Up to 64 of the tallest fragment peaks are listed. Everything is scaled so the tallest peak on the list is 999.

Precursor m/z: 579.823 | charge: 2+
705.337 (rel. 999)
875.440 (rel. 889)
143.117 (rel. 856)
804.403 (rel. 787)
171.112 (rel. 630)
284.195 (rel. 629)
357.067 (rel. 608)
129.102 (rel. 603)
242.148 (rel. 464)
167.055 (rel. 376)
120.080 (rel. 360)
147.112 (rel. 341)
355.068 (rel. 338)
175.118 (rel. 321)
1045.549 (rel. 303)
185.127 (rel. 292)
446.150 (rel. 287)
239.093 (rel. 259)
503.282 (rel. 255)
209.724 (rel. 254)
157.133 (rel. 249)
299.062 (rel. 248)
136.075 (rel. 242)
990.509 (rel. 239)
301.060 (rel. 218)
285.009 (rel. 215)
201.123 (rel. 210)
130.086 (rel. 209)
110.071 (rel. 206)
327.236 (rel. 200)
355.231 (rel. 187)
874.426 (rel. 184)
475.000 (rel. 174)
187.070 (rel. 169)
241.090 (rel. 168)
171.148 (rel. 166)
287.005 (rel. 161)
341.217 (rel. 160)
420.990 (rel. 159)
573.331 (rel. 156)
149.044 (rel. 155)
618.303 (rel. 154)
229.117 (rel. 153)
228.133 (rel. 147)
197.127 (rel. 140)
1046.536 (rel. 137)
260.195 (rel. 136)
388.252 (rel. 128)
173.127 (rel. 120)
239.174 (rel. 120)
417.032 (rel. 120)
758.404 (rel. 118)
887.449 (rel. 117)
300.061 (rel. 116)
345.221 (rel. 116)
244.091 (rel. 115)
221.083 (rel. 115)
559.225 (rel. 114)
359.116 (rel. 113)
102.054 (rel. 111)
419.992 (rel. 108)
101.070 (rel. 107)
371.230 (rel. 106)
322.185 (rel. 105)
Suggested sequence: LGLAVSDDQIK (confidence 99%)
Modifications: none
Elemental formula: C50H87N13O18
Monoisotopic mass: 1157.6292 Da
Intensity explained: 51%
Cleavages seen: 10 of 10
Precursor neutral mass: 1157.631 Da
Annotation:
y1	147.112
y2	260.195
y3	388.252
y4	503.282
y5	618.303
y6	705.337
y7	804.403
y8	875.440
y10	1045.549
b2	171.112
b3	284.195
b4	355.231
y1-H2O	129.102
y1-NH3	130.086
y3-NH3	371.230
a2	143.117
a4	327.236
internal GLA	242.148
internal GLAV	341.217
internal DDQ	359.116
internal SDDQ	446.150
imm. Q	101.070

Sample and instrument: Enzymatic digestion was performed using trypsin. MS instrument: Q Exactive HF-X.